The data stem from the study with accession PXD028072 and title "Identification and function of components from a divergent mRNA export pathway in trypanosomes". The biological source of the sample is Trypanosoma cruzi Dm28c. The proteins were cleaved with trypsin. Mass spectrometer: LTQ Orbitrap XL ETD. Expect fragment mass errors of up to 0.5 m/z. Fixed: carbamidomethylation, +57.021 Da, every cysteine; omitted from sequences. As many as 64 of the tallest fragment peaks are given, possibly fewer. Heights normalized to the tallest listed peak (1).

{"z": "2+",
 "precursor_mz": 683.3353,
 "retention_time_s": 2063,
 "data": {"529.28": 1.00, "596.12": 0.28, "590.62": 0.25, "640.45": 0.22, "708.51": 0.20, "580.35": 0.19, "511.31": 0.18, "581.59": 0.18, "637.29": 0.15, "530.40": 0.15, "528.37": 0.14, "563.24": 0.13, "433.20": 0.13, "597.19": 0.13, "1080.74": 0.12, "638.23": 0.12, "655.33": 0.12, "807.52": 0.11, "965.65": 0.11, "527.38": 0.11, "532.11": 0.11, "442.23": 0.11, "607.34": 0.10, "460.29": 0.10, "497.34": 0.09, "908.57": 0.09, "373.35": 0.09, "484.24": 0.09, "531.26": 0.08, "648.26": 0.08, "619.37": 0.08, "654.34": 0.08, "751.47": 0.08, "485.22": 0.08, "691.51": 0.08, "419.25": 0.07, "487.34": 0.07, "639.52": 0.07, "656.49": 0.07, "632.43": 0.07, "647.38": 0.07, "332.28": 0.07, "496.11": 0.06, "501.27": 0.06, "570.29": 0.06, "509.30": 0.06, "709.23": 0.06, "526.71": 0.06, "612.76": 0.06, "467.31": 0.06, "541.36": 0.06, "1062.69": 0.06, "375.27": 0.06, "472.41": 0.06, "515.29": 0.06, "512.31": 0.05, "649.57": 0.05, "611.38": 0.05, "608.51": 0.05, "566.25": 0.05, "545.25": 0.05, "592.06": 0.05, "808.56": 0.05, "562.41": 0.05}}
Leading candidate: GEVDGTVQFTGQK
Certainty: 0.99
Mods: none
Theoretical neutral mass: 1364.6572 Da
Share of listed intensity explained: 26%
Protein match: Plasma membrane ATPase (TCDM_05654, V5BDL7)
Taxon: Trypanosoma cruzi
Measured neutral mass: 1364.656 Da
Peak annotations:
332.28,y3
433.20,y4
580.35,y5
708.51,y6
807.52,y7
908.57,y8
965.65,y9
1080.74,y10
590.62,y11^2
562.41,y5-18
691.51,y6-17
1062.69,y10-18
541.36,b6-18
640.45,b7-18
373.35,a4
808.56,y7 M+1